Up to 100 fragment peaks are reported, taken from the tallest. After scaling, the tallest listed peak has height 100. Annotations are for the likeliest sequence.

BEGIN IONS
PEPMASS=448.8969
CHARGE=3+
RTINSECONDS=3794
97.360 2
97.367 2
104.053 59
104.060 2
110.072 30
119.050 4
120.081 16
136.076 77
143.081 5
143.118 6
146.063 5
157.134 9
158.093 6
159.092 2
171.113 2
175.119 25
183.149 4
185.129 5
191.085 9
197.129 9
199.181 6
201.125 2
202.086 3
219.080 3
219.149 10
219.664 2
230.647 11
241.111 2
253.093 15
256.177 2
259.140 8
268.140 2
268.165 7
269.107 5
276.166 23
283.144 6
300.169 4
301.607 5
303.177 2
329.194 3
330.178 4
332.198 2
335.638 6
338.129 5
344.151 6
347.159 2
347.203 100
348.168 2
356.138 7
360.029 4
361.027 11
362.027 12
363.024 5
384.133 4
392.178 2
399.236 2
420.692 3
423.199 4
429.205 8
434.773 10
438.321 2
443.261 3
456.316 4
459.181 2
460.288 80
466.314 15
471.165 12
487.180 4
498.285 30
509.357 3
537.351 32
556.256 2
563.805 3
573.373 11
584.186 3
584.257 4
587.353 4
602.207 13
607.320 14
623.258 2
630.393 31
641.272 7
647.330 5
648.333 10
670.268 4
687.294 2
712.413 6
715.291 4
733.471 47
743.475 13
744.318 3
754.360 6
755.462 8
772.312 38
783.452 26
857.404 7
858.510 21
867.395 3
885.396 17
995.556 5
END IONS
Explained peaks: 175.119 is y1 +R, 276.166 is y2 +T, 347.203 is y3 +A, 460.288 is y4 +L, 230.647 is y4²⁺, 573.373 is y5 +L, 630.393 is y6 +G, 743.475 is y7 +L, 858.510 is y8 +D, 995.556 is y9 +H, 498.285 is y9²⁺, 563.805 is y10²⁺ +M, 607.320 is y11²⁺ +S, 219.080 is b2 +MS, 487.180 is b4 +MH, 602.207 is b5 +D, 301.607 is b5²⁺, 715.291 is b6 +L, 772.312 is b7 +G, 885.396 is b8 +L, 158.093 is y1-NH3, 259.140 is y2-NH3, 329.194 is y3-H2O, 330.178 is y3-NH3, 443.261 is y4-NH3, 191.085 is a2, 459.181 is a4, 687.294 is a6, 744.318 is a7, 857.404 is a8, 143.118 is internal-LG-CO, 157.134 is internal-LA-CO, 171.113 is internal-LG, 185.129 is internal-LA, 241.111 is internal-MH-CO, 253.093 is internal-HD, 269.107 is internal-MH, 338.129 is internal-SMH-H2O, 356.138 is internal-SMH, 384.133 is internal-MHD, 423.199 is internal-HDLG, 471.165 is internal-SMHD, 104.053 is immonium M, 110.072 is immonium H
Matches: {"MSMHDLGLLATR": "99%"}
Mods: none; Monoisotopic mass: 1343.6690 Da; Explained intensity: 60%; Cleavages seen: 11 of 11; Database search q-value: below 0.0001; Residues the ladder does not order: none

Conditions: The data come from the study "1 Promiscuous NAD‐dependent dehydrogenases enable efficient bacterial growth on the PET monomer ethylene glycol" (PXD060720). The material is from Paracoccus denitrificans SD1. Sample details: material: cells. Protease: trypsin. Acquisition: HCD on Orbitrap Exploris 480.